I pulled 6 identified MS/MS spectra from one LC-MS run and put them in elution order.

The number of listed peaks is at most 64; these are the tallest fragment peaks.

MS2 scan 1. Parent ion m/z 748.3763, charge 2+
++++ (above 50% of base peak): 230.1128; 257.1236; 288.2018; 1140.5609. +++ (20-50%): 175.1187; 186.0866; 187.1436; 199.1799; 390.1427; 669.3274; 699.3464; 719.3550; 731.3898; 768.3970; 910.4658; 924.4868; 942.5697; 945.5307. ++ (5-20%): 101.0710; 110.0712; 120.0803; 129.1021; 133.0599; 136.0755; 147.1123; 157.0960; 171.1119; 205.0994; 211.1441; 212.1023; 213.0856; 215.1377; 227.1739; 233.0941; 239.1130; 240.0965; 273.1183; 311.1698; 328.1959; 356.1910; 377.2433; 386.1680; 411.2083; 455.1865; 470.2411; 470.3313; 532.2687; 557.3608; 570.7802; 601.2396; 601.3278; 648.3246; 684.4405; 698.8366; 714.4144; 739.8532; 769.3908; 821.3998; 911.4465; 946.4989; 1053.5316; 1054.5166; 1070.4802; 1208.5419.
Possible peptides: {"ANAVSEGVVHEDLR": "high, 99%"}
Molecular formula: C62H102N20O23; Theoretical neutral mass: 1494.7427 Da; Taxon: Homo sapiens; Order not fixed by the main ion series: A1-N2, G7-V8, E11-D12
Peaks accounted for:
175.1187	y1
288.2018	y2
532.2687	y4
669.3274	y5
768.3970	y6
924.4868	y8
1053.5316	y9
1140.5609	y10
570.7802	y10(2+)
186.0866	b2
257.1236	b3
356.1910	b4
1208.5419	b12
239.1130	b3-H2O
240.0965	b3-NH3
328.1959	a4
110.0712	imm H

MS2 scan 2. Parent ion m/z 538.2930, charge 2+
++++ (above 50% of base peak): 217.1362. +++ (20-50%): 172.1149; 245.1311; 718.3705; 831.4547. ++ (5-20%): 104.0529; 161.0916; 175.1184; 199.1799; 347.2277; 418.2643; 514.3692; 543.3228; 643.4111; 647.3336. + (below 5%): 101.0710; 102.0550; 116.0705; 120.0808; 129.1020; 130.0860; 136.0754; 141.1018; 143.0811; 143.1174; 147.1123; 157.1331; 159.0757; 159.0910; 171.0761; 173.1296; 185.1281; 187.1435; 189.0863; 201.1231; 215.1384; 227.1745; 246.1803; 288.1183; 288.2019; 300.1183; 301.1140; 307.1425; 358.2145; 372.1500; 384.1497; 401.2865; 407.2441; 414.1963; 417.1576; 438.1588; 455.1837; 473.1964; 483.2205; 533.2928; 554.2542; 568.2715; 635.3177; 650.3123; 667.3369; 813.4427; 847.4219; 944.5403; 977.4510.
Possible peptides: {"MIIANDATVK": "high, 99%"}
Molecular formula: C46H82N12O15S; Theoretical neutral mass: 1074.5743 Da; Taxon: Homo sapiens; Order not fixed by the main ion series: none
Peaks accounted for:
147.1123	y1
246.1803	y2
347.2277	y3
418.2643	y4
533.2928	y5
647.3336	y6
718.3705	y7
831.4547	y8
944.5403	y9
245.1311	b2
358.2145	b3
129.1020	y1-H2O
130.0860	y1-NH3
813.4427	y8-H2O
217.1362	a2
157.1331	IA-CO internal
173.1296	TV-CO internal
185.1281	IA internal
199.1799	II-CO internal
201.1231	TV internal
227.1745	II internal
288.1183	DAT internal
301.1140	AND internal
372.1500	ANDA internal
414.1963	IAND internal
104.0529	imm M

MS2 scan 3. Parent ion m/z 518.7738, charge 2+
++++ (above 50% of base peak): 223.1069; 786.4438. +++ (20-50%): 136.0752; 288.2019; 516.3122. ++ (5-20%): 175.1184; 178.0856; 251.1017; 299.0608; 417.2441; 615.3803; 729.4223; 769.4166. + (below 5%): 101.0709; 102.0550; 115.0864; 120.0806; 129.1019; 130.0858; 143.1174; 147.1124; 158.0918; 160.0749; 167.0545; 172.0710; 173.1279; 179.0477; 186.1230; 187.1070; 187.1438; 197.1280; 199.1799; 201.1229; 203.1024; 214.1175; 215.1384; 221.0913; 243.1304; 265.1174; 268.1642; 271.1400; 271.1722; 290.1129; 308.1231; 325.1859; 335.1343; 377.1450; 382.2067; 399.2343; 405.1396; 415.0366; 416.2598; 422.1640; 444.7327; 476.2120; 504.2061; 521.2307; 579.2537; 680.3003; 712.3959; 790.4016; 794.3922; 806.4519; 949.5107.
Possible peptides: {"SYGNVVELR": "high, 99%"}
Molecular formula: C45H73N13O15; Theoretical neutral mass: 1035.5349 Da; Taxon: Homo sapiens; Order not fixed by the main ion series: none
Peaks accounted for:
175.1184	y1
288.2019	y2
417.2441	y3
516.3122	y4
615.3803	y5
729.4223	y6
786.4438	y7
949.5107	y8
251.1017	b2
308.1231	b3
422.1640	b4
521.2307	b5
158.0918	y1-NH3
271.1722	y2-NH3
399.2343	y3-H2O
712.3959	y6-NH3
769.4166	y7-NH3
290.1129	b3-H2O
405.1396	b4-NH3
504.2061	b5-NH3
223.1069	a2
172.0710	GN internal
186.1230	NV-CO internal
214.1175	NV internal
221.0913	YG internal
271.1400	GNV internal
335.1343	YGN internal
102.0550	imm E
136.0752	imm Y

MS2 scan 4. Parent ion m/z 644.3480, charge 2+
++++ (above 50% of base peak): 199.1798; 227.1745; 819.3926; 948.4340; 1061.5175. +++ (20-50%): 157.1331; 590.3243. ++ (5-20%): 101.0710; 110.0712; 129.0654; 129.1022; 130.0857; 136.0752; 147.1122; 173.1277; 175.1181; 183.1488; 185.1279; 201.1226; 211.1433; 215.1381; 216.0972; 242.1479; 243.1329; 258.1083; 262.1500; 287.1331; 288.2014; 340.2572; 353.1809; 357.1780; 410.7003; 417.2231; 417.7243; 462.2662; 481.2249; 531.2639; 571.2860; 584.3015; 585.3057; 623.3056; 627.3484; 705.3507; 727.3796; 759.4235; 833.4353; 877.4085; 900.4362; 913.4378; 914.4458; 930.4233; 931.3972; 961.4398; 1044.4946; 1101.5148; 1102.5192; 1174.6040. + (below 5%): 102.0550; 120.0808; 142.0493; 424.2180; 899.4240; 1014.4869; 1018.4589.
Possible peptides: {"ILIENDQSISR": "high, 99%"}
Molecular formula: C54H94N16O20; Theoretical neutral mass: 1286.6830 Da; Taxon: Homo sapiens; Order not fixed by the main ion series: S8-I9
Peaks accounted for:
175.1181	y1
262.1500	y2
462.2662	y4
590.3243	y5
705.3507	y6
353.1809	y6(2+)
819.3926	y7
948.4340	y8
1061.5175	y9
531.2639	y9(2+)
1174.6040	y10
227.1745	b2
340.2572	b3
930.4233	y8-H2O
1044.4946	y9-NH3
199.1798	a2
173.1277	SI-CO internal
201.1226	SI internal
215.1381	IE-CO internal
216.0972	QS internal
243.1329	IE internal
357.1780	IEN internal
101.0710	imm Q
102.0550	imm E

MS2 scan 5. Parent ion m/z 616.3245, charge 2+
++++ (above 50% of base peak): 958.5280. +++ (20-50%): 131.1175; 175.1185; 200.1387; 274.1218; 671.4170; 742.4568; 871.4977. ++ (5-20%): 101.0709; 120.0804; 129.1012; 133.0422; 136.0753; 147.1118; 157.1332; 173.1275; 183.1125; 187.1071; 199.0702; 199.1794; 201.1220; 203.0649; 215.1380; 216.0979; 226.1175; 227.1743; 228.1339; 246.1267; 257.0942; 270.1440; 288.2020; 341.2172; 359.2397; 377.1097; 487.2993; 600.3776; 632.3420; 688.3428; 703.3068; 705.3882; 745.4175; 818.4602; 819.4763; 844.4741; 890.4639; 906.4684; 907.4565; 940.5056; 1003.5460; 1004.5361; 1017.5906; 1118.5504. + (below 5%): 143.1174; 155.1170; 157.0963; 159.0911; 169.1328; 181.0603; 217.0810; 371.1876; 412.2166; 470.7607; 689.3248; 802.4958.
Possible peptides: {"LC[+57.0215]SEAALQAIR": "high, 99%"}
Molecular formula: C51H90N16O17S; Theoretical neutral mass: 1230.6391 Da; Taxon: Homo sapiens; Order not fixed by the main ion series: none
Peaks accounted for:
175.1185	y1
288.2020	y2
359.2397	y3
487.2993	y4
600.3776	y5
671.4170	y6
742.4568	y7
871.4977	y8
958.5280	y9
1118.5504	y10
274.1218	b2
470.7607	y9-H2O(2+)
246.1267	a2
199.0702	SE-H2O internal
217.0810	SE internal
377.1097	C[+57.0215]SE internal
101.0709	imm Q
133.0422	imm C(cam)

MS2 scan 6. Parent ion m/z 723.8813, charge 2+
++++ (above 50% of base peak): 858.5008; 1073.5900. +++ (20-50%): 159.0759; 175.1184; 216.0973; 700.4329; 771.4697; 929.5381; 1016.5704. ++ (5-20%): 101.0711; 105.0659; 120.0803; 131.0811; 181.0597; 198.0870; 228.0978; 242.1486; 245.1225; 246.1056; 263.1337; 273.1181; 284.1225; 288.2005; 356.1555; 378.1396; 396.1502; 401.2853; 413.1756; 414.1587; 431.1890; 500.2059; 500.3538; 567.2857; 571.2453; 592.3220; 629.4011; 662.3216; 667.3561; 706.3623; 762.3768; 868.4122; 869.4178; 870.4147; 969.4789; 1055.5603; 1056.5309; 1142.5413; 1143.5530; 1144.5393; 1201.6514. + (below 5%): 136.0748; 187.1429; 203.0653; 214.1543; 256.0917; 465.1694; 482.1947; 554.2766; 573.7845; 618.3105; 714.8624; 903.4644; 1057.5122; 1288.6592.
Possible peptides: {"SASQGSASAAEVLLR": "high, 99%"}
Molecular formula: C59H103N19O23; Theoretical neutral mass: 1445.7474 Da; Taxon: Homo sapiens; Order not fixed by the main ion series: S1-A2
Peaks accounted for:
175.1184	y1
288.2005	y2
401.2853	y3
500.3538	y4
629.4011	y5
700.4329	y6
771.4697	y7
858.5008	y8
929.5381	y9
1016.5704	y10
1073.5900	y11
1201.6514	y12
159.0759	b2
246.1056	b3
431.1890	b5
592.3220	y12-H2O(2+)
228.0978	b3-H2O
356.1555	b4-H2O
413.1756	b5-H2O
414.1587	b5-NH3
500.2059	b6-H2O
571.2453	b7-H2O
131.0811	a2
198.0870	SQ-H2O internal
216.0973	SQ internal
273.1181	SQG internal
101.0711	imm Q

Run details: Sample from Homo sapiens. The sample: material: colorectal tissue, microdissected cells (FFPE); clinical group: cancer. Fragmentation by HCD.